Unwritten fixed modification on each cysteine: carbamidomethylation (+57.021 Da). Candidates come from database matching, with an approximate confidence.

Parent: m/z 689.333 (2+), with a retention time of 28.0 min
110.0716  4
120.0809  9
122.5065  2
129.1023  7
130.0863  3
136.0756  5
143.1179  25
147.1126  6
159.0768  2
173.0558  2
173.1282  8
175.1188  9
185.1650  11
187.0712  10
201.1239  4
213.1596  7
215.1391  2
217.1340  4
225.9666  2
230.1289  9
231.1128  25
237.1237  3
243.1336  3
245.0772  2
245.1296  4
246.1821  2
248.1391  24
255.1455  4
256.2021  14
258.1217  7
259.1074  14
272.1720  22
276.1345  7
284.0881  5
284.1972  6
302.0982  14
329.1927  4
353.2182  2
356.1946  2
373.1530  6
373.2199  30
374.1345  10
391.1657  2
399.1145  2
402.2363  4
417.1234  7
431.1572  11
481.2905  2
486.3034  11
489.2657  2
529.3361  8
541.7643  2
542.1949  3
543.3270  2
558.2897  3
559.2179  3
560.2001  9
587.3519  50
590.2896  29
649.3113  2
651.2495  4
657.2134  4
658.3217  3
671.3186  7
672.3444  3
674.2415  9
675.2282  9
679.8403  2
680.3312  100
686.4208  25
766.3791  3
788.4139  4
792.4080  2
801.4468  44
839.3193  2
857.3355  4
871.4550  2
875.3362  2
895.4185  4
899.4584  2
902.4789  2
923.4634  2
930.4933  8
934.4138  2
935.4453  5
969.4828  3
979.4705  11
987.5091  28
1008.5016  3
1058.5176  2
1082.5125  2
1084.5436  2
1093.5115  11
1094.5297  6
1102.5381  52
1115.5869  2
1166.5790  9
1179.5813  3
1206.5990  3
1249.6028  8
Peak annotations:
y1+ +R 175.1188
y2+ +P 272.1720
y3+ +T 373.2199
y4+ +I 486.3034
y5+ +T 587.3519
y6+ +V 686.4208
y7+ +D 801.4468
y8+ +E 930.4933
y9+ +G 987.5091
y10+ +D 1102.5381
y11+ +F 1249.6028
b2+ +QF 276.1345
b3+ +D 391.1657
y2-NH3+ 255.1455
y3-NH3+ 356.1946
b2-H2O+ 258.1217
b2-NH3+ 259.1074
b3-H2O+ 373.1530
b3-NH3+ 374.1345
b4-NH3+ 431.1572
b5-H2O+ 559.2179
b5-NH3+ 560.2001
b6-H2O+ 674.2415
b6-NH3+ 675.2282
b8-NH3+ 875.3362
a2+ 248.1391
prec-H2O++ 680.3312
int GE-CO 159.0768
int DG 173.0558
int VT-CO 173.1282
int GE 187.0712
int VT 201.1239
int TI 215.1391
int ED 245.0772
int DGE-H2O 284.0881
int DGE 302.0982
int DGED 417.1234
imm(F) 120.0809
Interpretation: QFDGEDVTITPR
Confidence: fairly high
Modifications: none
Molecular formula: C59H92N16O22
Matched intensity: 64%
Cleavages seen: 11 of 11
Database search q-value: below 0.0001
Residues the ladder does not order: none

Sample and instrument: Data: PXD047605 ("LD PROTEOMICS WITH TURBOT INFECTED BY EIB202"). Species of origin: Scophthalmus maximus. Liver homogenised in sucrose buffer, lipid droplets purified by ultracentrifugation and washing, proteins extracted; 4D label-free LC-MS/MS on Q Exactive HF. Proteolysis was carried out with trypsin. MS instrument: Q Exactive HF | fragmentation: HCD.